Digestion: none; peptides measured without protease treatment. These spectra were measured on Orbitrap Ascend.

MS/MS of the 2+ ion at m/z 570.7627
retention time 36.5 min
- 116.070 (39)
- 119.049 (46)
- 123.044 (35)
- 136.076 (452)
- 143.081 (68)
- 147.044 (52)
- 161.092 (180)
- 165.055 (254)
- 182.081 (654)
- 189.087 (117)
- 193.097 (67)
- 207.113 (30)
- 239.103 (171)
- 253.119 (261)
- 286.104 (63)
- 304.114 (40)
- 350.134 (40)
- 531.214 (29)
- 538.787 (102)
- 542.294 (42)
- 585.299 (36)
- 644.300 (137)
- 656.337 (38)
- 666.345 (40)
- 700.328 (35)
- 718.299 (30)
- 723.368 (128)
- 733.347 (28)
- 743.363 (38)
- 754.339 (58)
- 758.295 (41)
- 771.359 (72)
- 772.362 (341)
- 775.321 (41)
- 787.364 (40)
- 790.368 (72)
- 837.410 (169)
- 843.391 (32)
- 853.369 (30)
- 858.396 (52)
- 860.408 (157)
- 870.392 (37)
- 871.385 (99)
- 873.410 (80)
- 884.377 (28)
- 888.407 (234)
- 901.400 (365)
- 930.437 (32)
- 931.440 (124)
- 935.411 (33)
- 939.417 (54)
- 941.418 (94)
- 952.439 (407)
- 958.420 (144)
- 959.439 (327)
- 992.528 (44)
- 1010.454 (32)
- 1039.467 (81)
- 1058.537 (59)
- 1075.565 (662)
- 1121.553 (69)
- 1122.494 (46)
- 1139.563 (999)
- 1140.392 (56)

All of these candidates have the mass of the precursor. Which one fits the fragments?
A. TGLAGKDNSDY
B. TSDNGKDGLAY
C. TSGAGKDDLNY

Answer: B, TSDNGKDGLAY. A count of matched b and y ions gives 3 for A, 13 for B and 5 for C.

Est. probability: 99%
Fragment matches:
136.076  imm(Y)
161.092  a2
182.081  y1
189.087  b2
253.119  y2
286.104  b3-H2O
304.114  b3
666.345  y6
718.299  b7
723.368  y7
758.295  b8-NH3
775.321  b8
837.410  y8
860.408  a9
870.392  b9-H2O
871.385  b9-NH3
888.407  b9
935.411  y9-NH3
952.439  y9
959.439  b10
1039.467  y10